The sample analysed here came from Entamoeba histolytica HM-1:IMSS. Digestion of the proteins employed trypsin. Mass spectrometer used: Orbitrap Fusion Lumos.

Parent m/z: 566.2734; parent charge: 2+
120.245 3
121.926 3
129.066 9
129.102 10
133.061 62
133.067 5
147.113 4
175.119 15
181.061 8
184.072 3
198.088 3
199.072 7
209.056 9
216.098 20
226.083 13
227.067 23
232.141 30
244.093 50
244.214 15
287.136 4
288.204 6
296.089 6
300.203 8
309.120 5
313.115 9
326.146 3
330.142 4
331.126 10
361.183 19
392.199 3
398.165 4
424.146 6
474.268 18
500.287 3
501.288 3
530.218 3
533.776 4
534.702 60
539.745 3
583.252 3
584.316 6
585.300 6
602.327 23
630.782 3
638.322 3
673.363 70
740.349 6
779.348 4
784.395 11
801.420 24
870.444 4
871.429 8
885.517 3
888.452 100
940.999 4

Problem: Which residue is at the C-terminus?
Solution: Arginine, i.e. R.

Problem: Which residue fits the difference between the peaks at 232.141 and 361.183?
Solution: Subtraction gives 129.042, which matches the residue mass of glutamate (E) (129.043).

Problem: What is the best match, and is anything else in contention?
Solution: DQSQAQLEGR
How sure: 0.99

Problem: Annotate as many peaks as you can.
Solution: 888.452 is y8, 673.363 is y6, 244.093 is b2, 232.141 is y2, 801.420 is y7, 602.327 is y5, 227.067 is b2-NH3, 216.098 is a2, 361.183 is y3, 474.268 is y4, 175.119 is y1, 226.083 is b2-H2O, 784.395 is y7-NH3, 331.126 is b3, 313.115 is b3-H2O, 871.429 is y8-NH3, 585.300 is y5-NH3, 584.316 is y5-H2O, 870.444 is y8-H2O, 287.136 is internal SQA, 530.218 is b5